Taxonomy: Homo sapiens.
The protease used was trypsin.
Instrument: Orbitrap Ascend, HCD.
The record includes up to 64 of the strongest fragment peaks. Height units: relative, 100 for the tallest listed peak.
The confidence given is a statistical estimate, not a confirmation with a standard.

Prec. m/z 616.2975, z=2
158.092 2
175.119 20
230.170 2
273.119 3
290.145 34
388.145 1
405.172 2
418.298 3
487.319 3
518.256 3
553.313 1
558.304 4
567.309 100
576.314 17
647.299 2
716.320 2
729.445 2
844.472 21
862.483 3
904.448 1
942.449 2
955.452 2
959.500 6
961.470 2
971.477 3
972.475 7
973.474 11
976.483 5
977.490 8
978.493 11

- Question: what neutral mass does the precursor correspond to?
  1230.580 Da [(m/z − 1.00728) × 2].

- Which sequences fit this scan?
  - [TMTpro]-LS[Phospho]ELDDR [99%]

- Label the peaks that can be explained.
  158.092	y1-NH3+
175.119	y1+
273.119	y2-NH3+
290.145	y2+
388.145	y3-NH3+
405.172	y3+
418.298	b1+
487.319	b2-H3PO4+
518.256	y4+
567.309	parent-H3PO4++
647.299	y5+
716.320	y6-H3PO4+
729.445	b4-H3PO4+
844.472	b5-H3PO4+
942.449	b5+
959.500	b6-H3PO4+